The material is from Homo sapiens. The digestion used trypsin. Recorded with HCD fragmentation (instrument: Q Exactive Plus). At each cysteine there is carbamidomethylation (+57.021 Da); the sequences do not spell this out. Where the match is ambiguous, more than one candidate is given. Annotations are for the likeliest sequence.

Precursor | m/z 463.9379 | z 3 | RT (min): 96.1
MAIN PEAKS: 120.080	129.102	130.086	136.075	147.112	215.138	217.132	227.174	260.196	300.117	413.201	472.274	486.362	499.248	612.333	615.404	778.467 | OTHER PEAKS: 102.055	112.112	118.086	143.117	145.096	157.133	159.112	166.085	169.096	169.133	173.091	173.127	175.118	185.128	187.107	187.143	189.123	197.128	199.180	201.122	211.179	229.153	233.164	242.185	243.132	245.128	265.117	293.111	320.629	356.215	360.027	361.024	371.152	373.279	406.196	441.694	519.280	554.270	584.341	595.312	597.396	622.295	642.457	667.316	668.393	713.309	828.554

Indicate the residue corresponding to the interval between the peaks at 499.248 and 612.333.
The distance between the peaks is 113.085, which fits the residue mass of leucine or isoleucine (L/I), 113.084.

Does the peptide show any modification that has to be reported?
Yes, modified as follows: deamidation on Q8.

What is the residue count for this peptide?
12 residues.

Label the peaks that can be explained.
147.112  y1 +K
260.196  y2 +L
373.279  y3 +I
187.143  y3++
486.362  y4 +I
615.404  y5 +Q(deam)
778.467  y6 +Y
499.248  b5
612.333  b6 +L
129.102  y1-H2O
130.086  y1-NH3
242.185  y2-H2O
584.341  a6
300.117  internal PSD
356.215  internal Q(deam)II
371.152  internal APSD
406.196  internal LYQ(deam)
413.201  internal PSDL
519.280  internal LYQ(deam)I
136.075  Y immonium

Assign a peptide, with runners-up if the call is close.
  KAPSDLYQ(deam)IILK (99%)

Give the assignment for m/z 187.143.
It is y3++ at m/z 187.143: the last 3 residues (ILK), charge 2+.

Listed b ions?
b5 and b6.

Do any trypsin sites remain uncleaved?
1, located after K1.

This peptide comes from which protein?
Calpain-1 catalytic subunit (CAPN1, P07384), residues 229 to 240.